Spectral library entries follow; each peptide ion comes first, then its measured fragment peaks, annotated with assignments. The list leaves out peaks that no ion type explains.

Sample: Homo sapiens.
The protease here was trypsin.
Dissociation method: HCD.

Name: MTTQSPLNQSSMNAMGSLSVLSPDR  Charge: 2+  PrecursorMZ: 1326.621
175.12 31 y1
230.11 13 int(TQ)
233.10 9 b2
300.12 7 int(SPD)
387.20 87 y3
474.23 100 y4
540.28 10 int(PLNQS)
549.23 26 b5
587.31 44 y5
686.38 25 y6
773.42 45 y7
855.41 8 b8-H2O
886.49 9 y8
973.52 8 y9
1001.48 8 b9
1030.55 56 y10
1052.50 30 y20²⁺
1161.59 37 y11
1232.64 22 y12
1318.10 12 parent-NH3²⁺
1346.66 29 y13
1564.72 25 y15
1651.77 30 y16
2104.03 11 y20
How sure: 99%